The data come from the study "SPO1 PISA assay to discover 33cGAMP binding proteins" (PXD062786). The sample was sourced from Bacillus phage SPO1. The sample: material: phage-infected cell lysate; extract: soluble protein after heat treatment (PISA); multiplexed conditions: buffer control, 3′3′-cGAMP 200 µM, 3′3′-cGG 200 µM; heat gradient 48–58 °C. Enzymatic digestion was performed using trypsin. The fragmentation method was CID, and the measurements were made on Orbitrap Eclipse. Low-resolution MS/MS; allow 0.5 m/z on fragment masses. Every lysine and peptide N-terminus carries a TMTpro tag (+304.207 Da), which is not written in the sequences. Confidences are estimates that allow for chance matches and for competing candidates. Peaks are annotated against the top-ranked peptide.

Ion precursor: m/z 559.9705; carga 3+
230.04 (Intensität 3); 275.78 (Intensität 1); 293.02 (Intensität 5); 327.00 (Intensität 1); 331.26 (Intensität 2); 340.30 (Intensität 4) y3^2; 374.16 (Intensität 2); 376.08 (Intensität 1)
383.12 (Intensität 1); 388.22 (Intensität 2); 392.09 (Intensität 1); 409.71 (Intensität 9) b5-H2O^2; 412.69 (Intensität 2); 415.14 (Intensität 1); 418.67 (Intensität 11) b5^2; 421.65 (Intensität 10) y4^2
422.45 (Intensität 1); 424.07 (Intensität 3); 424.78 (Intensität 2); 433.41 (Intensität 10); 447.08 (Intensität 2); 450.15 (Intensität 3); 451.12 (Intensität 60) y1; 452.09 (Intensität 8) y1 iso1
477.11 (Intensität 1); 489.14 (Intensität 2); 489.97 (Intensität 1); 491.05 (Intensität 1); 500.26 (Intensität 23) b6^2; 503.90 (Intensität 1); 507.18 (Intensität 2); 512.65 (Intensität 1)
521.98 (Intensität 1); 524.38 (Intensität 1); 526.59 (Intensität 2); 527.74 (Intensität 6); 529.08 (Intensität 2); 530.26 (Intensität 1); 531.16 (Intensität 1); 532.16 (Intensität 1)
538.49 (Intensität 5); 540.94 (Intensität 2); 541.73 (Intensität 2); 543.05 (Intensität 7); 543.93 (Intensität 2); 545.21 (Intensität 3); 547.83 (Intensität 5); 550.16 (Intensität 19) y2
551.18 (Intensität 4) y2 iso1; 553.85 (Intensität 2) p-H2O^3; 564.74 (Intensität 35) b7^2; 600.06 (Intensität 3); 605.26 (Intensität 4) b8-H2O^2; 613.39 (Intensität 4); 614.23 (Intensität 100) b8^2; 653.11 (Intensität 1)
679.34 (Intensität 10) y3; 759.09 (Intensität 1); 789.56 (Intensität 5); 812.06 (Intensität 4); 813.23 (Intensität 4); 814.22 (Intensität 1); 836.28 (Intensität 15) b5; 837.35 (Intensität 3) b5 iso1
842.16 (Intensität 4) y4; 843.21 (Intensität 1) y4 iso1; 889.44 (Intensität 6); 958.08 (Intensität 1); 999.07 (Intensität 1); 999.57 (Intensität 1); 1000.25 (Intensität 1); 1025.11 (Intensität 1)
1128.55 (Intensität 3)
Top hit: PEM[+15.9949]SAYEVK
Reliability: 0.99
Molecular formula: C62[13C]14H122N12[15N]4O23S
Calculated mass: 1676.8941 Da
Mass error: -2.6 ppm
Cleavages seen: 4 of 8
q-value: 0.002
Neutral mass: 1676.890 Da
Residues the ladder does not order: P1-A5